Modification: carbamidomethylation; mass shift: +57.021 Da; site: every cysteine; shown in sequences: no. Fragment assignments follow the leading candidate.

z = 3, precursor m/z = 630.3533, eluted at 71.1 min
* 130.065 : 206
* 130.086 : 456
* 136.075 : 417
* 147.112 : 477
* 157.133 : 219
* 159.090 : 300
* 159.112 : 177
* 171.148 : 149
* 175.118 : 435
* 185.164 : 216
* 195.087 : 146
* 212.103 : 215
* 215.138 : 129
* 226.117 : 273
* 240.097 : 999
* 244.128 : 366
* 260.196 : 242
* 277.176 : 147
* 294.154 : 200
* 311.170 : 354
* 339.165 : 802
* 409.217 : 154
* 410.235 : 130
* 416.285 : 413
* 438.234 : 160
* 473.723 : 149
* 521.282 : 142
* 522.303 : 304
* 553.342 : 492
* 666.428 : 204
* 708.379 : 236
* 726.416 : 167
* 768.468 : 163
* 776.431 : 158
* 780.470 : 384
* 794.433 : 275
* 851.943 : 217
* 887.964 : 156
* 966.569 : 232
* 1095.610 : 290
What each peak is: [(147.11, "y1+ +K"), (260.20, "y2+ +L"), (416.29, "y4+ +GV"), (553.34, "y5+ +H"), (277.18, "y5++"), (666.43, "y6+ +L"), (780.47, "y7+ +N"), (966.57, "y9+ +SV"), (1095.61, "y10+ +E"), (726.42, "y13++ +DKI"), (240.10, "b2+ +[Gln->pyro-Glu]-QQ"), (339.17, "b3+ +V"), (438.23, "b4+ +V"), (794.43, "b7+ +DKI"), (130.09, "y1-NH3+"), (776.43, "b7-H2O+"), (212.10, "a2+"), (311.17, "a3+"), (410.24, "a4+"), (195.09, "int(HG)"), (244.13, "int(DK)"), (294.15, "int(HGV)")]
Sequences that fit:
#1 [Gln->pyro-Glu]-QQVVDKIESVNLHGVLK | firm
Molecular formula: C84H141N23O26
Precursor mass error: -2.0 ppm
Explained intensity: 64%
Bonds covered: 11 of 16
Residues the ladder does not order: Q1-Q2, D5-I7, S9-V10, G14-V15

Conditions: The sample originates from Nitrospira moscoviensis. The sample: run type: fraction series; strain: M-1; genome: NZ_CP011801.1; material: cells; medium: NOB mineral salts medium with nitrite; setting: membrane bioreactor, steady state; extract: soluble protein fraction, high pH reversed-phase fractionated; fraction: high pH fraction 6. Protease used: trypsin. The instrument in this experiment was Q Exactive.